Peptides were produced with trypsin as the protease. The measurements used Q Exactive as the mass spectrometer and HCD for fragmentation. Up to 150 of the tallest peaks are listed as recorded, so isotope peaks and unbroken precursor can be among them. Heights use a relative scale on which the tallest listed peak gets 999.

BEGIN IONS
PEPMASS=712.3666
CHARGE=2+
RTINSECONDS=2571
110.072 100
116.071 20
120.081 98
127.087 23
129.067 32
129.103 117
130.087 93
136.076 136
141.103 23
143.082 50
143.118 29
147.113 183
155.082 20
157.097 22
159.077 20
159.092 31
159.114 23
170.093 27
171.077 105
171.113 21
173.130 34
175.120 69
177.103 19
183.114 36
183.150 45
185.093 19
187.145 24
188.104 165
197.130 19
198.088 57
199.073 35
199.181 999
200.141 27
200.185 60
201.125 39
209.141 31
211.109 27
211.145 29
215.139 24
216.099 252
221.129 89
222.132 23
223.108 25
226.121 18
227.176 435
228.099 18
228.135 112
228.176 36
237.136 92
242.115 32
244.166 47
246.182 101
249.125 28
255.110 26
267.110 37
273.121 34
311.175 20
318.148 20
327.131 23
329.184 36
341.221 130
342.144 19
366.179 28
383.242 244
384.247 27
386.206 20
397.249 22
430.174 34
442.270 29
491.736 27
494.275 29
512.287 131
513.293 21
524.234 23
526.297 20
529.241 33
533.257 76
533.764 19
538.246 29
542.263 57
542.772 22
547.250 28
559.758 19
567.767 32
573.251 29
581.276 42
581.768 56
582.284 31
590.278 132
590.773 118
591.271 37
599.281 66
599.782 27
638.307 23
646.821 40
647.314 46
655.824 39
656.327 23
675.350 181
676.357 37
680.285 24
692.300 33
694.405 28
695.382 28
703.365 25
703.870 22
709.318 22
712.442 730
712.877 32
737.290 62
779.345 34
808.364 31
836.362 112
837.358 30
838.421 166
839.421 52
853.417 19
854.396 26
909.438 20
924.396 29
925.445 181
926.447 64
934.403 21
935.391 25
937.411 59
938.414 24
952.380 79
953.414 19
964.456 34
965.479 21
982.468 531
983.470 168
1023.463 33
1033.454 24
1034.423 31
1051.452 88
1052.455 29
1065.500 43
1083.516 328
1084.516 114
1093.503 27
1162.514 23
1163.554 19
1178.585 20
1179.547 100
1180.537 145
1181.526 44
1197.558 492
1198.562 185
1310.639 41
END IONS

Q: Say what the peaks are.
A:
ion	m/z
y1+ +K	147.11
y2+ +V	246.18
y3+ +H	383.24
y4+ +E	512.29
y5+ +Y	675.35
y6+ +Y	838.42
y7+ +S	925.45
y8+ +G	982.47
y8++	491.74
y9+ +T	1083.52
y9++	542.26
y10+ +N	1197.56
y10++	599.28
y11+ +L	1310.64
y11++	655.82
b2+ +LL	227.18
b3+ +N	341.22
b4+ +T	442.27
y1-H2O+	129.10
y1-NH3+	130.09
y4-H2O+	494.28
y8-H2O+	964.46
y9-H2O+	1065.50
y9-H2O++	533.26
y10-H2O+	1179.55
y10-NH3+	1180.54
y10-H2O++	590.28
y11-H2O++	646.82
y11-NH3++	647.31
a2+	199.18
precursor-H2O++	703.37
int(TG)	159.08
int(NT-CO)	188.10
int(NT-H2O)	198.09
int(LN-CO)	200.14
int(HV-CO)	209.14
int(NT)	216.10
int(LN)	228.14
int(HV)	237.14
int(NTG-H2O)	255.11
int(EH)	267.11
int(NTG)	273.12
int(LNT-H2O)	311.18
int(LNT)	329.18
int(EHV)	366.18
int(LNTG)	386.21
int(YEH)	430.17
int(YEHV)	529.24
imm. H	110.07
imm. Y	136.08
a2+ iso1	200.19
y3+ iso1	384.25
y4+ iso1	513.29
y10++ iso1	599.78
y11++ iso1	656.33
y5+ iso1	676.36
precursor-H2O++ iso1	703.87
y6+ iso1	839.42
y7+ iso1	926.45
y8+ iso1	983.47
y9+ iso1	1084.52
y10+ iso1	1198.56

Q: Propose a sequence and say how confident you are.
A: LLNTGSYYEHVK (very strong)

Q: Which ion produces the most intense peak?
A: m/z 199.181: a2+, the first 2 residues (LL), charge 1+, minus CO.

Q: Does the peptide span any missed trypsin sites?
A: The peptide contains none.

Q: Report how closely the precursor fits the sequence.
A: Since the calculated m/z is 712.3644, the error works out to +3.0 ppm.

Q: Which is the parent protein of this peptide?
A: Cyclic GMP-AMP synthase (CGAS, Q8N884), residues 208 to 219.